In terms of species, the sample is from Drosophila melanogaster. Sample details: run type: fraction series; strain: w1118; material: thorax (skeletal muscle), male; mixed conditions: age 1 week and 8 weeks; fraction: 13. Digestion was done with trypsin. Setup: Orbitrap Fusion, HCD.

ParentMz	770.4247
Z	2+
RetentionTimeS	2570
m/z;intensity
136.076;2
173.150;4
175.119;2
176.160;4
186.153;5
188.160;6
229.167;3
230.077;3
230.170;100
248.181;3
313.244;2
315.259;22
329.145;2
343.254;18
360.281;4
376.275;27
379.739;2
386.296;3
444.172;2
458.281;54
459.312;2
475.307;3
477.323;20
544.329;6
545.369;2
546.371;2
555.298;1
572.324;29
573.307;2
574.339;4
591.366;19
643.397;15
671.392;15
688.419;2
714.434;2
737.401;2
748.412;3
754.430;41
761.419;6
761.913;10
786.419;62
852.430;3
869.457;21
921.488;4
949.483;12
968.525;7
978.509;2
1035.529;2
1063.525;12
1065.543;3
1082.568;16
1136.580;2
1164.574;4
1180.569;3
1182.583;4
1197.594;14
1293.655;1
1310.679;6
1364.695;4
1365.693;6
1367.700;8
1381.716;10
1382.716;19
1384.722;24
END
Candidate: [TMT6plex]-IDNVDYNTK[TMT6plex] - confident, 99%
Chemical formula: C62[13C]8H112N14[15N]2O22
Calculated mass: 1538.8346 Da
Matched intensity: 81%
Order not shown by the fragments: none
What each peak is: immonium Y at 136.076; int(DN) at 230.077; tag ion at 230.170; a1 at 315.259; int(DNV) at 329.145; b1 at 343.254; y1 at 376.275; int(DNVD) at 444.172; b2 at 458.281; y2-H2O at 459.312; y2 at 477.323; a3 at 544.329; b3-NH3 at 555.298; b3 at 572.324; y3-NH3 at 574.339; y3 at 591.366; a4 at 643.397; b4 at 671.392; y4-NH3 at 737.401; y4 at 754.430; prec-H2O++ at 761.419; prec-NH3++ at 761.913; b5 at 786.419; y5-NH3 at 852.430; y5 at 869.457; a6 at 921.488; b6 at 949.483; y6 at 968.525; a7 at 1035.529; b7 at 1063.525; y7-NH3 at 1065.543; y7 at 1082.568; a8 at 1136.580; b8 at 1164.574; y8-NH3 at 1180.569; y8 at 1197.594